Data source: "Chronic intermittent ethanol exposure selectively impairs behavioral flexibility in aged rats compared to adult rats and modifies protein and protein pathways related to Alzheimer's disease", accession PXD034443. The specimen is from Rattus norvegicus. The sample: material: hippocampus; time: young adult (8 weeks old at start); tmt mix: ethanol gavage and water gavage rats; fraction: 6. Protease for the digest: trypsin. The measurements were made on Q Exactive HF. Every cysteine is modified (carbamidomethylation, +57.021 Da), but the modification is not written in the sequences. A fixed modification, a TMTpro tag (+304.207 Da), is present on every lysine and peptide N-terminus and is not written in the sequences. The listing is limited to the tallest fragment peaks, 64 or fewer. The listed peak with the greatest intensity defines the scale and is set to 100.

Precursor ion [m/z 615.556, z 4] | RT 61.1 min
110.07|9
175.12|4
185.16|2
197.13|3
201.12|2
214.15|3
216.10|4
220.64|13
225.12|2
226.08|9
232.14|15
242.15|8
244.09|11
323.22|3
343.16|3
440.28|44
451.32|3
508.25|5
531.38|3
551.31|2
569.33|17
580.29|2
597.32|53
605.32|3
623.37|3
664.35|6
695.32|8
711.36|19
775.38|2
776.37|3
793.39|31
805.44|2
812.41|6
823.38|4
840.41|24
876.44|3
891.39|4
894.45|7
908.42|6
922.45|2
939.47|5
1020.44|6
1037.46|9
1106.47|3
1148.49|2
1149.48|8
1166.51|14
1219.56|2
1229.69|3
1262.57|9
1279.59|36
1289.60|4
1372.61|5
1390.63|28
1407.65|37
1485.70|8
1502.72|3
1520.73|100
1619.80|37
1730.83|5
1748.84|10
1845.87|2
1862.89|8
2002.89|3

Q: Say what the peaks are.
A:
ion	m/z
y1	175.12
y2	232.14
y4	508.25
y5	664.35
y6	793.39
y7	908.42
y8	1037.46
y9	1166.51
y10	1279.59
y11	1407.65
y12	1520.73
y13	1619.80
y14	1748.84
y15	1862.89
b2	597.32
b3	711.36
b4	840.41
b5	939.47
y6-H2O	775.38
y6-NH3	776.37
y7-NH3	891.39
y8-NH3	1020.44
y9-H2O	1148.49
y9-NH3	1149.48
y10-NH3	1262.57
y11-NH3	1390.63
y11-H2O++	695.32
y12-H2O	1502.72
y14-H2O	1730.83
y15-NH3	1845.87
b4-NH3	823.38
b5-NH3	922.45
a1	440.28
a2	569.33
a4	812.41
int. LQ-CO	214.15
int. EN-CO	216.10
int. EN-H2O	226.08
int. LQ	242.15
int. EN	244.09
int. NEV	343.16

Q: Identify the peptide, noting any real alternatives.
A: YENEVLQLEEDERFEGR
Match confidence: 0.99